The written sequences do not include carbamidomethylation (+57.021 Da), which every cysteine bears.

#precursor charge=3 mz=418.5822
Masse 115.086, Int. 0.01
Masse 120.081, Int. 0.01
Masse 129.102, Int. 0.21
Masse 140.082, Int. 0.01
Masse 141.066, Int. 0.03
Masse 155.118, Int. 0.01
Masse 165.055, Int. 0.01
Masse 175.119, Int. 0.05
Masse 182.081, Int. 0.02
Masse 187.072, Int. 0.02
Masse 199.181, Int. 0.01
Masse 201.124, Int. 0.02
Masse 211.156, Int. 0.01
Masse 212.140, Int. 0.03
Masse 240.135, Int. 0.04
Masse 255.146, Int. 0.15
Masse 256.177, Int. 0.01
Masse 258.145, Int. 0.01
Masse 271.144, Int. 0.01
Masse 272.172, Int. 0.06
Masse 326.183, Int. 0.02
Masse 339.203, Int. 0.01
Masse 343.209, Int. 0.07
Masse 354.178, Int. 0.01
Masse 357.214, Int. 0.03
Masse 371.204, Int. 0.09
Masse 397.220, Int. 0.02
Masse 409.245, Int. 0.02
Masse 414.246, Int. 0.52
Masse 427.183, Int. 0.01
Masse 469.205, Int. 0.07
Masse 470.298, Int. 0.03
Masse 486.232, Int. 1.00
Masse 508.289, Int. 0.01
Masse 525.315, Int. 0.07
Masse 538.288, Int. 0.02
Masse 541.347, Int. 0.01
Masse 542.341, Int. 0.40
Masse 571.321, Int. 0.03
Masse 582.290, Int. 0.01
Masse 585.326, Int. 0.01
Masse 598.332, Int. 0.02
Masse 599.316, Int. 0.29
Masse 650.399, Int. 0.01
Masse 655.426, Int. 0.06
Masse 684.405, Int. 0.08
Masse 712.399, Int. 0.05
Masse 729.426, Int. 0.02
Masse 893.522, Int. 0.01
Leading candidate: RVDDIIKAAPR
Estimated probability: 0.99
Calculated monoisotopic mass: 1252.7252 Da | Error: -0.3 ppm | Share of listed intensity explained: 84% | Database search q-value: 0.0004 | Neutral mass: 1252.725 Da | Residues the ladder does not order: R1-V2
Annotated peaks: b2-NH3^2 120.08 | y1 175.12 | AAP internal 240.14 | y2-NH3 255.15 | b2 256.18 | y2 272.17 | y3-NH3 326.18 | y3 343.21 | b3-NH3 354.18 | b3 371.20 | y4-NH3 397.22 | y4 414.25 | b4-NH3 469.21 | DIIK internal 470.30 | b4 486.23 | y5-NH3 525.32 | y5 542.34 | a5 571.32 | b5-NH3 582.29 | b5 599.32 | y6 655.43 | a6 684.41 | b6 712.40 | b8-H2O 893.52

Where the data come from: The biological source of the sample is Caenorhabditis elegans. Sample conditions: strain: syp-4::ha(ie29); gfp::cosa-1(meIs8); genotype: HA-tagged SYP-4, GFP-tagged COSA-1; material: meiotic nuclei from germline; time: young adult (48 hours after L1); medium: peptone-enriched nematode growth medium with E. coli OP50; treatment: bait: anti-HA antibody (SYP-4::HA); extract: anti-HA immunoprecipitation, in-gel digestion. Proteins were cut into peptides with chymotrypsin.